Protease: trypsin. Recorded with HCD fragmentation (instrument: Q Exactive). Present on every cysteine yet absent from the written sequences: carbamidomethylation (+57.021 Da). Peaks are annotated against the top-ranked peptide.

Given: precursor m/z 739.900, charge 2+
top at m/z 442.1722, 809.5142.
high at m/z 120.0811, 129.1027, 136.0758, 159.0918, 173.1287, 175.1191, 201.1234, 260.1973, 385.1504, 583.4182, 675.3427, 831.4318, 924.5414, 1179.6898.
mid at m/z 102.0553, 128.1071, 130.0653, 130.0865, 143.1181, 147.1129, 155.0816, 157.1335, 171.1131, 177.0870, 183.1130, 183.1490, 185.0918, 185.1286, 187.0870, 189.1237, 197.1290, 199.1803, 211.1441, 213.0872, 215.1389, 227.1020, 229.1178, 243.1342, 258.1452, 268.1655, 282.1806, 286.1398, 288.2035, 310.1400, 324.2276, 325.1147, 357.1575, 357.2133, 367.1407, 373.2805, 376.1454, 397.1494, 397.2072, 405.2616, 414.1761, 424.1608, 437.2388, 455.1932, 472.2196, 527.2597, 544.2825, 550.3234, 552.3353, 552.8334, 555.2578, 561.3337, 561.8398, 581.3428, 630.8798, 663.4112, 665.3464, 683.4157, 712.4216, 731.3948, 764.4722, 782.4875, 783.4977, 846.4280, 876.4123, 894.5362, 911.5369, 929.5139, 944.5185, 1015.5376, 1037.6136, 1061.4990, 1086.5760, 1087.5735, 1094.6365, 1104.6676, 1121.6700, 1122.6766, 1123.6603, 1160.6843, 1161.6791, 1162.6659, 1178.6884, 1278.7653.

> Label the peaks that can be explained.
y1: 147.1129
y2: 260.1973
y3: 373.2805
y5: 583.4182
y7: 809.5142
y7(2+): 405.2616
y8: 924.5414
y10: 1094.6365
b3: 385.1504
b4: 442.1722
b5: 555.2578
y1-18: 129.1027
y1-17: 130.0865
b3-18: 367.1407
b4-18: 424.1608
a3: 357.1575
a4: 414.1761
a5: 527.2597
int GLD: 286.1398
int PLI: 324.2276
int PEPL: 437.2388
int WGLD: 472.2196
int PEPLI: 550.3234
int PEPLIL: 663.4112
Imm-E: 102.0553
Imm-W: 159.0918

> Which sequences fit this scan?
(pyro)-QSWGLDPEPLILK
Confidence in the match: secure, 99%

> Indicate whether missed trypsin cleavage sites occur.
None were missed.

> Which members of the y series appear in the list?
y1, y2, y3, y5, y7, y8 and y10.

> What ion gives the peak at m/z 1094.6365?
m/z 1094.6365 is due to y10, that is, the last 10 residues (GLDPEPLILK), charge 1+.